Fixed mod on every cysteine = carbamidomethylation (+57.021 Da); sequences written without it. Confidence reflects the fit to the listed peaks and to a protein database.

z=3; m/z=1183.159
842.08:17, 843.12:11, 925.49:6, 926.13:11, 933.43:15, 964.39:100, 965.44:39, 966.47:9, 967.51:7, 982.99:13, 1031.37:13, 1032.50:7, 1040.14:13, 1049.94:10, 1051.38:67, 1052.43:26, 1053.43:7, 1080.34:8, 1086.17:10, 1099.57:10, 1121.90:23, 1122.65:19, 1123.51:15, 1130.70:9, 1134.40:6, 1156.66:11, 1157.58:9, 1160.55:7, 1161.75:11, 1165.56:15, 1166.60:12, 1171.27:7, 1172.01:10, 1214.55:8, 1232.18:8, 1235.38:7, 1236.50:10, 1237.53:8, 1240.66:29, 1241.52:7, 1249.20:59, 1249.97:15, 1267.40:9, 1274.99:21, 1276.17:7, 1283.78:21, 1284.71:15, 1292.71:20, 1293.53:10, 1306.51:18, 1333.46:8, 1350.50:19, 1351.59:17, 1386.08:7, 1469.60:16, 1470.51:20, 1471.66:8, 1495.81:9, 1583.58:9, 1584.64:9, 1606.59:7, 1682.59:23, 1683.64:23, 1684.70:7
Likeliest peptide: not identified

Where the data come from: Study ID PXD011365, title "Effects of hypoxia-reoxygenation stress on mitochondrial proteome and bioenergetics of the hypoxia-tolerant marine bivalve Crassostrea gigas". The analysed material came from Magallana gigas. Experimental condition: material: gill mitochondria; extract: phosphoprotein-enriched mitochondrial proteins. Cleaved with trypsin. Fragmentation was carried out by CID. MS2 resolution: low (0.5 m/z tolerance).